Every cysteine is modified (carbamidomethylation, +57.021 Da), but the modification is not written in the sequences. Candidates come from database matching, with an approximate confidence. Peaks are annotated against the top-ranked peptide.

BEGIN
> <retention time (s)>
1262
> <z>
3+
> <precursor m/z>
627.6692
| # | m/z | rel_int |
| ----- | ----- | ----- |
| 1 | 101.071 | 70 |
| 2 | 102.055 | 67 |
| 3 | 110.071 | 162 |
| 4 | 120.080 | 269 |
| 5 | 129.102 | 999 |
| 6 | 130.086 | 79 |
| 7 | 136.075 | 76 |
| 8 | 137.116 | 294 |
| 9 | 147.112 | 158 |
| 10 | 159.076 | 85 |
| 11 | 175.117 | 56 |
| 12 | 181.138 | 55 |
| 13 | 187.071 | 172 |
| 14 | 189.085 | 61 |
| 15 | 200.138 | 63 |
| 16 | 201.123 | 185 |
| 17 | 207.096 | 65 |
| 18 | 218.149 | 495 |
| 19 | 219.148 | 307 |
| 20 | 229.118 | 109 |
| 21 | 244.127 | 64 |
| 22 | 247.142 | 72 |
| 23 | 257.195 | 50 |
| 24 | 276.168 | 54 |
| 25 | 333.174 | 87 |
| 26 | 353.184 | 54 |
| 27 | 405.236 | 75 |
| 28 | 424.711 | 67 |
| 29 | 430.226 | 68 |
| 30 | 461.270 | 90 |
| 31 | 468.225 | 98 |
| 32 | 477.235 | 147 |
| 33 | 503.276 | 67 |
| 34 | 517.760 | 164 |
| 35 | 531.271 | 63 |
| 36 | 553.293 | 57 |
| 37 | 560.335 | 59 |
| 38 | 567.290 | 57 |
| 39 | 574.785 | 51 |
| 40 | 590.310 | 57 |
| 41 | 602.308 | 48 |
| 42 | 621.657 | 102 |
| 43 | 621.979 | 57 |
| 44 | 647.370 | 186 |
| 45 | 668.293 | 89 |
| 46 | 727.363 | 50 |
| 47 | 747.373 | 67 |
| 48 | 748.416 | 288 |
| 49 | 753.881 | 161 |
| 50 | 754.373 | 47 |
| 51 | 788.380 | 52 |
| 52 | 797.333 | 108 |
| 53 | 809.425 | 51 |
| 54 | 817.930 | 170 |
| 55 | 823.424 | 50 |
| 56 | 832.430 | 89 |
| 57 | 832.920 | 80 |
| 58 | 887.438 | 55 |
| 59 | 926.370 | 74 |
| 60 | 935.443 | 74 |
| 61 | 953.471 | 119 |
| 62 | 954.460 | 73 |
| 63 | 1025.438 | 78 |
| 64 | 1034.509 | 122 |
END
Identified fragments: y_1 +K at 147.112; y_2 +A at 218.149; y_3 +D at 333.174; y_4 +K at 461.270; y_5 +V at 560.335; y_6 +S at 647.370; y_7 +T at 748.416; y_11++ at 574.785; y_14++ +KET at 753.881; y_15++ +K at 817.930; b_2 +VF at 247.142; b_9 at 1034.509; b_9++ at 517.760; b_10++ +V at 567.290; b_15++ at 832.430; y_1-H2O at 129.102; y_1-NH3 at 130.086; y_2-H2O at 200.138; y_2-NH3 at 201.123; y_15-NH3++ at 809.425; b_15-H2O++ at 823.424; a_2 at 219.148; precursor-H2O+++ at 621.657; int EG-CO at 159.076; int EG at 187.071; int TS at 189.085; int KD at 244.127; int KK at 257.195; int FK at 276.168; int SVKD at 430.226; imm. E at 102.055; imm. F at 120.080
Possible identities:
#1 VFKKETEGDVTSVKDAK (firm, 99%)
PTMs: none
Formula: C82H137N21O29
Calculated monoisotopic mass: 1879.9891 Da
Intensity explained: 65%
Bonds covered: 11 of 16
Source protein: T-complex protein 1 subunit theta (CCT8, P50990)
Protein positions: 222-238
Species: Homo sapiens
Residues whose order the peaks leave open: V1-F2, K4-T6, E7-D9

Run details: Species of origin: Homo sapiens. Experimental condition: material: cell lysate; method: SILAC, Q Exactive; silac pair: MCF-10A vs MCF-7. Frag. method: HCD.